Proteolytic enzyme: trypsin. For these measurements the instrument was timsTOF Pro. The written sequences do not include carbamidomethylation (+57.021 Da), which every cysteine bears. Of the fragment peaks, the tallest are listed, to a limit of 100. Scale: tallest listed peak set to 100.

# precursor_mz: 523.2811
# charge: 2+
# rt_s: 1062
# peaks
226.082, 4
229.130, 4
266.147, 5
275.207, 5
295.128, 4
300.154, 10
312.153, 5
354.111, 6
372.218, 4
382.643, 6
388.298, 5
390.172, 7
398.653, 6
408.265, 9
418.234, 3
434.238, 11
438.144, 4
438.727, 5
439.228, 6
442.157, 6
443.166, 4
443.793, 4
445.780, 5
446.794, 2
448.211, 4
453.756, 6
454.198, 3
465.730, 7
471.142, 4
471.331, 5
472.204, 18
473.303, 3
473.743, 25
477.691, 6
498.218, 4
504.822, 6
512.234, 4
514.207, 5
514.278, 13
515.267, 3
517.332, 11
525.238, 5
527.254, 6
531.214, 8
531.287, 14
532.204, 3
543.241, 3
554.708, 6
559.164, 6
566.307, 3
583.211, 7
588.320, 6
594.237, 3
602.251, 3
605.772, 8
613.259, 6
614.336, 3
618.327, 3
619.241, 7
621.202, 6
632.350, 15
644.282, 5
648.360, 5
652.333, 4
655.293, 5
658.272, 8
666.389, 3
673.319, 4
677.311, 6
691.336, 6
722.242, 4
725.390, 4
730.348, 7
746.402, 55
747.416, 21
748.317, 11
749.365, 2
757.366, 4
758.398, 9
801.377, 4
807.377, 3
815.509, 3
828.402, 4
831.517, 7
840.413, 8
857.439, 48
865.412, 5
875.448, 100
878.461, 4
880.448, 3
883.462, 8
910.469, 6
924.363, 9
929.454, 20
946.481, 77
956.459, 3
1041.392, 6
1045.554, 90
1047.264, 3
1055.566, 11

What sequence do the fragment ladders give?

The precursor is at m/z 523.2811, its charge is 2+, and its neutral mass is 1044.548 Da.

Take water plus a proton (19.018) as the start and read the y series from the C-terminus:
y2 275.207: +256.189 = tentatively K + K
y4 517.332: +242.125 = possibly E + L/I, or K + N
y6 746.402: +229.070 = possibly D + N
y7 875.448: +129.046 = E
y8 946.481: +71.033 = A
What remains between the final y ion and the whole peptide (MH+)? 99.07 = V

b series, N-terminal residue first, counted from a proton (1.007):
b? 300.154: +299.147 = possibly L/I + W
b? 658.272: +358.118 = residues left unassigned
From the final b ion to the whole peptide (MH+ minus water): 369.27 = residues left unassigned

From b 658.272, y 517.332 and the neutral mass: 129.04 = E
From b 658.272, y 275.207 and the neutral mass: 113.08 = L/I

These singly charged ions give only part of the sequence: VAE[229.070 Da]EL[256.189 Da]. I and L are not distinguished.

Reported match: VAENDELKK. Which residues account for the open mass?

- ND: calculated 229.070, observed 229.070
- KK: calculated 256.190, observed 256.189
Peptide mass: 1044.545 Da (calculated).

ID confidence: 99%
Assigned peaks: 275.207: y2, 300.154: b3, 472.204: NDEL internal, 473.743: y8^2, 514.278: parent-H2O^2, 517.332: y4, 658.272: b6, 746.402: y6, 857.439: y7-H2O, 875.448: y7, 929.454: y8-NH3, 946.481: y8, 1045.554: parent